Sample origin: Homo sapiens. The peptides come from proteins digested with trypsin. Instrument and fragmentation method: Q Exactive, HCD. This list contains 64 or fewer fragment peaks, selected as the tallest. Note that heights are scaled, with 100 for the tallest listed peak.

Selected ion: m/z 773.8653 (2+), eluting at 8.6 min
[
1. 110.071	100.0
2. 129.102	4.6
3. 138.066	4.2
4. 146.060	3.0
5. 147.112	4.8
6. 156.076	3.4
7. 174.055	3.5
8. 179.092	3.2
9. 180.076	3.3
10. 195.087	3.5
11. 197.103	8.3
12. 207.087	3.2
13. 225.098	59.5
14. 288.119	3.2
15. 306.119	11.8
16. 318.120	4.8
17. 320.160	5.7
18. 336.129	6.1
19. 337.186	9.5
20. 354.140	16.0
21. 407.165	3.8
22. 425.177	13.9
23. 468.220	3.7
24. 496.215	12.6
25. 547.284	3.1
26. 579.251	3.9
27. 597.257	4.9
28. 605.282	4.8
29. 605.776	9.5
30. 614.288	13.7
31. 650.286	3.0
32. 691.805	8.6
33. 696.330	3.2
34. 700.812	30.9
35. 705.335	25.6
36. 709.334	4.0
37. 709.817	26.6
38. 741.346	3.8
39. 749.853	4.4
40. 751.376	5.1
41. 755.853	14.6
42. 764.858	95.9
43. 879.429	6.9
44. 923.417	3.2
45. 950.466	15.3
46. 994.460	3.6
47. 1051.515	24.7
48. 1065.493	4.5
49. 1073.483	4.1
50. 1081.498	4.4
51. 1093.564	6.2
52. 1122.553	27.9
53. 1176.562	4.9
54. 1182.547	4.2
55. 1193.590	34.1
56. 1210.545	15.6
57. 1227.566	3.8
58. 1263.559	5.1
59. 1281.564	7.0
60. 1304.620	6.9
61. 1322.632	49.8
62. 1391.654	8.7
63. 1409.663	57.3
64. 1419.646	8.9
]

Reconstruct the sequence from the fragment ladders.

The neutral mass calculated from the precursor m/z 773.8653 and charge 2+ is 1545.716 Da.

y series, reading in from the C-terminus, initial value water plus a proton (19.018):
y1 147.112: +128.094 = K
y2 337.186: +190.074 = W(+3.99)
y? 751.376: +414.190 = a gap, left open
y? 879.429: +128.053 = Q
y? 950.466: +71.037 = A
y? 1051.515: +101.049 = T
y? 1122.553: +71.038 = A
y? 1193.590: +71.037 = A
y? 1322.632: +129.042 = E
y? 1409.663: +87.031 = S
MH+ - last y ion: 137.06 = H

b series, read from the N-terminus, starting from a proton (1.007):
b2 225.098: +224.091 = a gap that may be H + S (this step gives no order)
b3 354.140: +129.042 = E
b4 425.177: +71.037 = A
b5 496.215: +71.038 = A
b6 597.257: +101.042 = T
b? 1081.498: +484.241 = a gap, left open
b? 1210.545: +129.047 = E
The gap from the last b ion to the whole peptide (MH+, less water) is 318.17, which corresponds to a gap, left open

Across the two ladders, b 1081.498 to the complement of y 751.376: 285.14 = a gap that may be E + R, or V + W (this step gives no order)

Partial sequence: HSEAATAQ(285.14 Da)EW[+3.9949]K.

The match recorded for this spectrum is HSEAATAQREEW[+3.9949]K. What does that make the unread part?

The gap of 285.14 is RE, calculated 285.144.
Its calculated mass is 1545.717 Da, and the precursor gives 1545.716.

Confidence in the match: 90%
Peak annotations:
y1 147.11
y2 337.19
y5 751.38
y6 879.43
y7 950.47
y8 1051.52
y9 1122.55
y10 1193.59
y11 1322.63
y12 1409.66
y12^2 705.34
b2 225.10
b3 354.14
b4 425.18
b5 496.22
b6 597.26
b10 1081.50
b11 1210.55
b11^2 605.78
b12^2 700.81
y1-18 129.10
y2-17 320.16
y10-17 1176.56
y11-18 1304.62
y12-18 1391.65
y12-18^2 696.33
b2-18 207.09
b3-18 336.13
b4-18 407.17
b6-18 579.25
b7-18 650.29
b9-17^2 468.22
b12-18^2 691.81
a2 197.10
a11 1182.55
p-18^2 764.86
int. SEA 288.12
imm(H) 110.07